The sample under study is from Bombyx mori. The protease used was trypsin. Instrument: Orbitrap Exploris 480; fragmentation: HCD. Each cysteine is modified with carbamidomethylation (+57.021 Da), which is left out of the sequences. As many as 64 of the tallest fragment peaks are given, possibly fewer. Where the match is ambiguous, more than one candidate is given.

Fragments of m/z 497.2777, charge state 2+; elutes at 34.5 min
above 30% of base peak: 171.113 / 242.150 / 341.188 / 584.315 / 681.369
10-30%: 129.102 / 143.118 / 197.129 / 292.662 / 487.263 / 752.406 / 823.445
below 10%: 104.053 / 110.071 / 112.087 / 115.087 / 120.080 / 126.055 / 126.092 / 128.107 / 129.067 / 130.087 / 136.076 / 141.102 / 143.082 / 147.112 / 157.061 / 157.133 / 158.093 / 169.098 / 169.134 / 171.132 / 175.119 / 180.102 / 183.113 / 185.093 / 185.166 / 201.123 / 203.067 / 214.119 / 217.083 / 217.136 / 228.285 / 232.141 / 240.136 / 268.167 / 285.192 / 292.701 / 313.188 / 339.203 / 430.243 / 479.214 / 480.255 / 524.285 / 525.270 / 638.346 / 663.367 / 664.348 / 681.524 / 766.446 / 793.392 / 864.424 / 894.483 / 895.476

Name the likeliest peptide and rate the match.
VAAAPPGPASR
How sure: near certain

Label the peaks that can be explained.
* 175.119 = y1
* 430.243 = y4
* 487.263 = y5
* 584.315 = y6
* 292.662 = y6 2+
* 681.369 = y7
* 341.188 = y7 2+
* 752.406 = y8
* 823.445 = y9
* 894.483 = y10
* 171.113 = b2
* 242.150 = b3
* 313.188 = b4
* 158.093 = y1-NH3
* 664.348 = y7-NH3
* 143.118 = a2
* 285.192 = a4
* 115.087 = int. AA-CO
* 141.102 = int. AP-CO
* 143.082 = int. AA
* 169.098 = int. AP
* 214.119 = int. AAA
* 240.136 = int. AAP
* 112.087 = imm. R-NH3

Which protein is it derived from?
AP-3 complex subunit delta (A0A8R2M0M0), residues 467 to 477.

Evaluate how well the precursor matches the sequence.
Calculation gives m/z 497.2774, hence an error of +0.5 ppm.